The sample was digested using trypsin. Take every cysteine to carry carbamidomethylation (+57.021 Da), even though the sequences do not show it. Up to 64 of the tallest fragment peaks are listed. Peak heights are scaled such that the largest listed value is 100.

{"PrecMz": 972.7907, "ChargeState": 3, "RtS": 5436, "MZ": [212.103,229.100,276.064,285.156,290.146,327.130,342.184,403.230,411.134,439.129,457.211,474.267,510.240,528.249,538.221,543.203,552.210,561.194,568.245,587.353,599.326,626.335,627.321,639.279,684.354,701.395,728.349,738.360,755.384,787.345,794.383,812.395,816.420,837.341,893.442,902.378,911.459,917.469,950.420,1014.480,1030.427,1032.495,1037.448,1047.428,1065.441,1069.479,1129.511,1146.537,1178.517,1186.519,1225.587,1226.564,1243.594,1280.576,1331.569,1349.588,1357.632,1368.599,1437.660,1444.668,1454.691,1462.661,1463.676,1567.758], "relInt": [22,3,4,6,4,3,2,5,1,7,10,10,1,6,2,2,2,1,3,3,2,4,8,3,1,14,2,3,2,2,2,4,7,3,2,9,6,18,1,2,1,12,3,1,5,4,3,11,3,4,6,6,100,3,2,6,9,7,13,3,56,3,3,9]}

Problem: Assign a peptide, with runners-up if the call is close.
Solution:
- GVQPMLDAVCDYLPNPNDTDNLALDR	99%

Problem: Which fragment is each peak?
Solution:
PN internal 212.103
PM internal 229.100
CD internal 276.064
b(3) 285.156
y(2) 290.146
PND internal 327.130
PML internal 342.184
y(3) 403.230
CDY internal 439.129
PMLD internal 457.211
y(4) 474.267
PMLDA internal 528.249
PNDTD internal 543.203
CDYL internal 552.210
y(5) 587.353
b(6) 626.335
PMLDAV internal 627.321
y(6) 701.395
b(8)-H2O 794.383
b(8) 812.395
y(7) 816.420
b(9) 911.459
y(8) 917.469
y(9)-H2O 1014.480
y(9) 1032.495
y(10)-NH3 1129.511
y(10) 1146.537
b(11) 1186.519
y(11)-H2O 1225.587
y(11)-NH3 1226.564
y(11) 1243.594
b(12)-H2O 1331.569
b(12) 1349.588
y(12) 1357.632
y(13)-NH3 1437.660
b(13)-H2O 1444.668
y(13) 1454.691
b(13) 1462.661
b(13) M+1 1463.676
y(14) 1567.758